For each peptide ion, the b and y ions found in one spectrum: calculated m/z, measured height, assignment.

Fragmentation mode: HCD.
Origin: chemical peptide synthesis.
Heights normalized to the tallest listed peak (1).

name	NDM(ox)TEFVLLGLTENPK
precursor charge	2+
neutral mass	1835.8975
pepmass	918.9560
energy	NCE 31
m/z	Height	annotation
147.113	0.02	y1
230.077	0.12	b2
244.166	0.27	y2
358.208	0.20	y3
377.113	0.32	b3
478.160	0.11	b4
487.251	0.11	y4
588.299	0.29	y5
607.203	0.14	b5
701.383	0.14	y6
754.271	0.11	b6
758.404	1.00	y7
853.340	0.09	b7
871.488	0.61	y8
984.572	0.83	y9
1079.508	0.01	b9
1083.641	0.47	y10
1136.529	0.01	b10
1230.709	0.54	y11
1359.752	0.23	y12
1460.800	0.22	y13

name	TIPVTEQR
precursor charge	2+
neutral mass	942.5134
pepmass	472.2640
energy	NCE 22
m/z	Height	annotation
215.139	0.12	b2
303.178	0.01	y2
365.198	1.00	y6 2+
432.220	0.01	y3
533.268	0.04	y4
632.336	0.01	y5
729.389	0.33	y6

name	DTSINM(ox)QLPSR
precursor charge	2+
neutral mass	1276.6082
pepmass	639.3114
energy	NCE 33
m/z	Height	annotation
175.119	0.09	y1
217.082	0.08	b2
262.151	0.05	y2
304.114	0.06	b3
359.204	1.00	y3
374.195	0.01	y6 2+
417.198	0.01	b4
431.216	0.05	y7 2+
472.288	0.22	y4
487.758	0.01	y8 2+
531.241	0.01	b5
600.346	0.21	y5
678.276	0.02	b6
747.382	0.14	y6
806.335	0.01	b7
861.425	0.47	y7
919.419	0.01	b8
974.509	0.07	y8
1061.541	0.09	y9

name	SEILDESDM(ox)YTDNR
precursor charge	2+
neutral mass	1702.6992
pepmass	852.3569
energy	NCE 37
m/z	Height	annotation
175.119	0.08	y1
217.082	1.00	b2
289.162	0.55	y2
330.166	0.26	b3
404.189	0.08	y3
443.250	0.01	b4
505.237	0.10	y4
558.277	0.01	b5
668.300	0.09	y5
815.335	0.06	y6
930.362	0.02	y7
1017.394	0.07	y8
1146.437	0.04	y9
1261.464	0.07	y10
1374.548	0.03	y11

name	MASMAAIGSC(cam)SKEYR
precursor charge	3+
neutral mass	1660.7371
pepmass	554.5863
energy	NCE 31
m/z	Height	annotation
175.119	0.26	y1
203.085	0.47	b2
290.117	0.47	b3
338.182	0.11	y2
421.695	0.04	y6 2+
465.211	0.09	y7 2+
467.225	0.09	y3
493.722	0.49	y8 2+
550.264	0.58	y9 2+
585.782	0.67	y10 2+
595.320	0.03	y4
621.301	1.00	y11 2+
686.821	0.24	y12 2+
730.337	0.82	y13 2+
765.856	0.39	y14 2+
842.383	0.08	y6
929.415	0.12	y7
986.436	0.74	y8
1099.520	0.21	y9
1170.557	0.08	y10
1241.594	0.04	y11

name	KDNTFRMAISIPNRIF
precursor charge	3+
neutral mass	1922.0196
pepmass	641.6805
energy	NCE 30
m/z	Height	annotation
166.086	0.11	y1
244.129	0.05	b2
279.170	0.01	y2
323.687	0.30	y5 2+
358.172	0.01	b3
380.229	0.02	y6 2+
381.698	0.03	b6 2+
435.271	0.01	y3
447.219	0.02	b7 2+
480.287	0.01	y8 2+
482.737	0.15	b8 2+
539.279	0.16	b9 2+
549.314	0.09	y4
581.326	0.01	y10 2+
582.795	0.24	b10 2+
639.337	0.15	b11 2+
646.367	1.00	y5
659.377	0.02	y11 2+
687.864	0.01	b12 2+
732.911	0.06	y12 2+
759.451	0.06	y6
762.389	0.01	b6
783.435	0.07	y13 2+
822.936	0.01	b14 2+
840.456	0.25	y14 2+
846.483	0.22	y7
879.478	0.01	b15 2+
893.430	0.01	b7
897.970	0.56	y15 2+
959.567	0.04	y8
964.467	0.03	b8
1030.604	0.01	y9
1077.551	0.02	b9
1161.645	0.01	y10
1164.583	0.05	b10
1277.667	0.03	b11